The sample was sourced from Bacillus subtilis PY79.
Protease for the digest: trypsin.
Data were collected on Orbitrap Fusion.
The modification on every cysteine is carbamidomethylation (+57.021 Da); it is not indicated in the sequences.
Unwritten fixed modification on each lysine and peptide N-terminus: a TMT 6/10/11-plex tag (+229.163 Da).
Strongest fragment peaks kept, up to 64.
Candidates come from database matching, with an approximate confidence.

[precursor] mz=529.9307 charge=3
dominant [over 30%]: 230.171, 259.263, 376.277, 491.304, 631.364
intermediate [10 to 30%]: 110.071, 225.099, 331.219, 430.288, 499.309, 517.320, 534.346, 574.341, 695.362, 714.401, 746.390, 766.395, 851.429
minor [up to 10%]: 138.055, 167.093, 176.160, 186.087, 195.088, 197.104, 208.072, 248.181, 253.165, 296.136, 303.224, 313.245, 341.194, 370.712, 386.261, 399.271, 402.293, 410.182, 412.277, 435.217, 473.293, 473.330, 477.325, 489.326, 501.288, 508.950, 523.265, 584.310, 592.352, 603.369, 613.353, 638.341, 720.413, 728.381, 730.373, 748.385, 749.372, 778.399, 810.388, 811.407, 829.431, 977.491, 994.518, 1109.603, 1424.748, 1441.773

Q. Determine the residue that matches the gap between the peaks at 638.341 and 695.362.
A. Taking the difference yields 57.021, in agreement with glycine (G), residue mass 57.021.

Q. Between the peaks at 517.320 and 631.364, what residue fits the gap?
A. They sit 114.044 apart, and that matches asparagine (N) (residue mass 114.043).

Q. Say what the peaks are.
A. 631.364: b4, 376.277: y1, 491.304: y2, 230.171: cleaved tag, 430.288: b2, 517.320: b3, 574.341: y3-CH4SO, 331.219: b1, 746.390: y5-CH4SO, 695.362: y4, 499.309: b3-H2O, 714.401: b5-CH4SO, 603.369: a4, 613.353: b4-H2O, 638.341: y3, 402.293: a2, 778.399: b5, 810.388: y5, 489.326: a3, 473.293: y2-H2O, 412.277: b2-H2O, 829.431: b6-CH4SO, 303.224: a1

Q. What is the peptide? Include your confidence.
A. TVSNM[+15.9949]DGM[+15.9949]DK
How sure: secure
Close rivals: nothing close

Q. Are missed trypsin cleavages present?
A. No, none.

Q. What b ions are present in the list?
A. b1, b2, b3, b4 and b5.

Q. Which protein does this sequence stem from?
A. Phosphopentomutase (drm, P46353), residues 258 to 267.

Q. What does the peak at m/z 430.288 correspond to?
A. m/z 430.288 corresponds to b2, i.e. the first 2 residues (TV), charge 1+.